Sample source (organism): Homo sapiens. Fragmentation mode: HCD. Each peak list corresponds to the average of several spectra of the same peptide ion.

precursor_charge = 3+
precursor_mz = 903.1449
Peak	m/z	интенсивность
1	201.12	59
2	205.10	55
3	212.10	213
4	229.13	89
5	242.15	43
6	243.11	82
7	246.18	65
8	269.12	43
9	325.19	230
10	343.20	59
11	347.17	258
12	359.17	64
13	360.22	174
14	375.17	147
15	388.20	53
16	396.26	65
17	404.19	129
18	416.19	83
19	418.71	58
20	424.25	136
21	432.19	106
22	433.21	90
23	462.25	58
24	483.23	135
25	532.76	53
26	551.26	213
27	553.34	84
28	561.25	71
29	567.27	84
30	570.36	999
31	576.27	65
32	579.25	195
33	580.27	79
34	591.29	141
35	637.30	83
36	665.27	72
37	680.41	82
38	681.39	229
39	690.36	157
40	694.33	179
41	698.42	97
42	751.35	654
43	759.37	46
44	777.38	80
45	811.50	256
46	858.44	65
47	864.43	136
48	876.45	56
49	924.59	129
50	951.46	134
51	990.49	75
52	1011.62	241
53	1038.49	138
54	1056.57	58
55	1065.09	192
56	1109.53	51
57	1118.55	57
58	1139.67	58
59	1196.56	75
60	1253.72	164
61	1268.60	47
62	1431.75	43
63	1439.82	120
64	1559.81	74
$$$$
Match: FGPGGYPGGIHEVSVNQSLLQPLNVK
ID confidence: 0.99
Lower-ranked matches: none found
Share of listed intensity explained: 58%
Backbone bonds with an ion: 14 of 25
Ion assignments:
201.12  internal-SL
205.10  b2
212.10  internal-GPG
242.15  internal-LQ
243.11  internal-NQ
246.18  y2
269.12  internal-GPGG
325.19  internal-PLN
343.20  y3-NH3
359.17  b4
360.22  y3
375.17  internal-PGGY
388.20  a5
416.19  b5
424.25  internal-PLNV
462.25  internal-PGGIH
551.26  a6
553.34  y5-NH3
561.25  b6-H2O
570.36  y5
579.25  b6
591.29  internal-PGGIHE
681.39  y6-NH3
698.42  y6
811.50  y7
924.59  y8
1011.62  y9
1056.57  y20-NH3 2+
1065.09  y20 2+
1139.67  y10
1253.72  y11
1268.60  b13
1439.82  y13